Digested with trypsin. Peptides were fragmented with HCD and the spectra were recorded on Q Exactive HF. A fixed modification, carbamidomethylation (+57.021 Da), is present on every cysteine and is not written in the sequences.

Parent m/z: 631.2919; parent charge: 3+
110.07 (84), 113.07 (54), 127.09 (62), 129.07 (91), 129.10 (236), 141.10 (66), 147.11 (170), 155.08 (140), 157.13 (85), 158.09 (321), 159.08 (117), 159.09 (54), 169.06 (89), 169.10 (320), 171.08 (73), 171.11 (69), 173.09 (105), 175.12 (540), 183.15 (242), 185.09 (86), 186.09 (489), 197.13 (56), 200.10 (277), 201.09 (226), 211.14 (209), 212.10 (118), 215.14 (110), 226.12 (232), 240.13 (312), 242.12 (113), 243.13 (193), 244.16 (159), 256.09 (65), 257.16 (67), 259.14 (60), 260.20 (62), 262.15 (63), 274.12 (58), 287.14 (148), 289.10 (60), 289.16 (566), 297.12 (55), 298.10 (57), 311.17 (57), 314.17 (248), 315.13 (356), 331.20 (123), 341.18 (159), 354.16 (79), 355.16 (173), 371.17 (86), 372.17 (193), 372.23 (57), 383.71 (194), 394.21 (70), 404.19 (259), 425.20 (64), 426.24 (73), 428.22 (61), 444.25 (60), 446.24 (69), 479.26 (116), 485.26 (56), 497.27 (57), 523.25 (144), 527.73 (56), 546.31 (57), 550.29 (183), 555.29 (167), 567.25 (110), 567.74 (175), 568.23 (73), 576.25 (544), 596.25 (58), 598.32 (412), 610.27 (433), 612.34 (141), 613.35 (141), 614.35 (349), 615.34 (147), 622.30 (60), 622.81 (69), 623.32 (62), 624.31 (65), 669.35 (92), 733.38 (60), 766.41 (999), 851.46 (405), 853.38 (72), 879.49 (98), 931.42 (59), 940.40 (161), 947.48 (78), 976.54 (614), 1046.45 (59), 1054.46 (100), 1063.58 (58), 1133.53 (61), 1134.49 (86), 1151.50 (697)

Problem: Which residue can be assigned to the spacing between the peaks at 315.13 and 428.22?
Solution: The two peaks differ by 113.09; this matches leucine or isoleucine (L/I), residue mass 113.08.

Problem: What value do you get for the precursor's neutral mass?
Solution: That works out to 1890.854 Da: (m/z − 1.00728) × 3.

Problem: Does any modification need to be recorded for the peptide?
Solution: The answer is no.

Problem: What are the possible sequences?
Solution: NAELEAIPNSGMDHTHR
Reliability: 99%

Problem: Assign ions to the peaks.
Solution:
| m/z | ion |
|---|---|
| 110.07 | H immonium |
| 158.09 | a2+ |
| 169.06 | b2-NH3+ |
| 175.12 | y1+ |
| 186.09 | b2+ |
| 287.14 | a3+ |
| 297.12 | b3-H2O+ |
| 298.10 | b3-NH3+ |
| 314.17 | internal AEL |
| 315.13 | b3+ |
| 428.22 | b4+ |
| 527.73 | y9++ |
| 550.29 | y4+ |
| 567.25 | y10-H2O++ |
| 567.74 | y10-NH3++ |
| 576.25 | y10++ |
| 610.27 | b6-H2O+ |
| 853.38 | y7+ |
| 940.40 | y8+ |
| 1054.46 | y9+ |
| 1134.49 | y10-NH3+ |
| 1151.50 | y10+ |

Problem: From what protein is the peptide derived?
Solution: Choline transporter-like protein (SLC44A1, A0AAA9T4C9), residues 99 to 115.

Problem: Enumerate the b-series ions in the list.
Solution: b2, b3 and b4.

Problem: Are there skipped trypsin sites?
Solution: Missed cleavages: none.